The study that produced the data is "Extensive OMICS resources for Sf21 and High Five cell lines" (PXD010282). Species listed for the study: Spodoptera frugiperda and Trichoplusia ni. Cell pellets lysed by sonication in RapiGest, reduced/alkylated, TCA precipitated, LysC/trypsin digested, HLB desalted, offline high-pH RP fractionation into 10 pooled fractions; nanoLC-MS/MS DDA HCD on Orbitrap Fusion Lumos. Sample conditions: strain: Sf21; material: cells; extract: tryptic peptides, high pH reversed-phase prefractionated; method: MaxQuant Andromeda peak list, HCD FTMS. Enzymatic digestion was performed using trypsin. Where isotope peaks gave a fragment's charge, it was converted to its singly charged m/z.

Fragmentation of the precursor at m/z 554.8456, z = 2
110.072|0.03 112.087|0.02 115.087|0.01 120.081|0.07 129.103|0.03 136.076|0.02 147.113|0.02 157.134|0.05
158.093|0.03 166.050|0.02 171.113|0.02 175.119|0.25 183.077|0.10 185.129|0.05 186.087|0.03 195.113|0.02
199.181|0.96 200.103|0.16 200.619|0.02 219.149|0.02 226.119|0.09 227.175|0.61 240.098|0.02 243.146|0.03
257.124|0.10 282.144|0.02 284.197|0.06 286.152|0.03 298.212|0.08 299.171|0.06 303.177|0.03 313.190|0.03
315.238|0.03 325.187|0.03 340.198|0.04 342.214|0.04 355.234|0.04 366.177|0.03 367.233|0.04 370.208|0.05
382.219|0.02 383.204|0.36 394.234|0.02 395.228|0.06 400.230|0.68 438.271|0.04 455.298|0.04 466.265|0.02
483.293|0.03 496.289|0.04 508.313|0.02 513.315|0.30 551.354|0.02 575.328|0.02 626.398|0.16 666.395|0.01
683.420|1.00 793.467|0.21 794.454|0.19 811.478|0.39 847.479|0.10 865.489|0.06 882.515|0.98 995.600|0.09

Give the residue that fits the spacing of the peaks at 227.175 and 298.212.
The observed gap, 71.037, agrees with the residue mass of alanine (A), 71.037.

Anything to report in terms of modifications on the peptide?
No, there is none to report.

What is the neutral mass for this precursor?
Subtract 1.00728 from the m/z and multiply the result by 2: 1107.677 Da.

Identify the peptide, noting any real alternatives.
1. LLAQGLLPQR: confident, 99%

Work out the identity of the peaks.
mz,ion
112.087,imm R-NH3
157.134,int. LA-CO
158.093,y(1)-NH3
171.113,int. GL
175.119,y(1)
185.129,int. LA
186.087,int. QG
199.181,a(2)
200.103,int. AQ
226.119,int. PQ
227.175,b(2)
257.124,int. AQG
284.197,int. GLL
286.152,y(2)-NH3
298.212,b(3)
299.171,int. QGL
303.177,y(2)
342.214,y(6)(2+)
370.208,int. LAQG
382.219,y(3)-H2O
383.204,y(3)-NH3
400.230,y(3)
455.298,a(5)
466.265,b(5)-NH3
483.293,b(5)
496.289,y(4)-NH3
513.315,y(4)
626.398,y(5)
666.395,y(6)-NH3
683.420,y(6)
794.454,y(7)-NH3
811.478,y(7)
865.489,y(8)-NH3
882.515,y(8)
995.600,y(9)

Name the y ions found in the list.
y1, y2, y3, y4, y5, y6, y7, y8 and y9.

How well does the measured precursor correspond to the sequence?
That is an error of +0.2 ppm, since the calculated m/z is 554.8455.

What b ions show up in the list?
b2, b3 and b5.